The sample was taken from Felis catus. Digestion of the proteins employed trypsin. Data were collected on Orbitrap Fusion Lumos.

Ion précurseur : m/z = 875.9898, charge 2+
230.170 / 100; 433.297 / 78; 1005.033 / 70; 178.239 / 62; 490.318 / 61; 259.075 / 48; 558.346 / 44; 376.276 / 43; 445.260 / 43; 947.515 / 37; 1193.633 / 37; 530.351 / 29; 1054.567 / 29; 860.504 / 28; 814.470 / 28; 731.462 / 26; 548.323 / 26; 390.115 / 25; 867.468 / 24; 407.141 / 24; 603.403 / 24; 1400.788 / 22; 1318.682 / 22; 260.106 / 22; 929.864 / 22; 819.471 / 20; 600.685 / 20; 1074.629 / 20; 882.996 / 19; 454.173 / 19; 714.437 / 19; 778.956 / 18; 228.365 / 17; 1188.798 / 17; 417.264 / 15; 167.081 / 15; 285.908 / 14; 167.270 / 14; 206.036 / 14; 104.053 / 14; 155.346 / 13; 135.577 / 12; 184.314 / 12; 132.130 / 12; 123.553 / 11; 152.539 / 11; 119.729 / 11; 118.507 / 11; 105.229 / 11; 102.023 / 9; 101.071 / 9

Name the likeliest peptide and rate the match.
[+229.1629]-AGSLPNYATVN[+0.9840]GK[+229.1629] [secure, 99%]

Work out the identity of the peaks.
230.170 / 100 [tag ion]; 433.297 / 78 [y2+]; 1005.033 / 70 [unknown]; 178.239 / 62 [unknown]; 490.318 / 61 [unknown]; 259.075 / 48 [unknown]; 558.346 / 44 [b4+]; 376.276 / 43 [y1+]; 445.260 / 43 [b3+]; 947.515 / 37 [unknown]; 1193.633 / 37 [y9+]; 530.351 / 29 [a4+]; 1054.567 / 29 [unknown]; 860.504 / 28 [unknown]; 814.470 / 28 [unknown]; 731.462 / 26 [unknown]; 548.323 / 26 [y3+]; 390.115 / 25 [unknown]; 867.468 / 24 [parent-NH3++]; 407.141 / 24 [unknown]; 603.403 / 24 [unknown]; 1400.788 / 22 [unknown]; 1318.682 / 22 [b11+]; 260.106 / 22 [unknown]; 929.864 / 22 [unknown]; 819.471 / 20 [y6+]; 600.685 / 20 [unknown]; 1074.629 / 20 [unknown]; 882.996 / 19 [unknown]; 454.173 / 19 [unknown]; 714.437 / 19 [unknown]; 778.956 / 18 [unknown]; 228.365 / 17 [unknown]; 1188.798 / 17 [unknown]; 417.264 / 15 [a3+]; 167.081 / 15 [unknown]; 285.908 / 14 [unknown]; 167.270 / 14 [unknown]; 206.036 / 14 [unknown]; 104.053 / 14 [unknown]; 155.346 / 13 [unknown]; 135.577 / 12 [unknown]; 184.314 / 12 [unknown]; 132.130 / 12 [unknown]; 123.553 / 11 [unknown]; 152.539 / 11 [unknown]; 119.729 / 11 [unknown]; 118.507 / 11 [unknown]; 105.229 / 11 [unknown]; 102.023 / 9 [unknown]; 101.071 / 9 [unknown]

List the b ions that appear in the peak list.
b3, b4 and b11.

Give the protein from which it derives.
Tensin 1 (TNS1, A0ABI7Y9K7), residues 1563 to 1575.

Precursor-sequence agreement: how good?
Calculated m/z 875.9906 implies an error of -0.9 ppm.

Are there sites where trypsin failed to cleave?
Count: 0.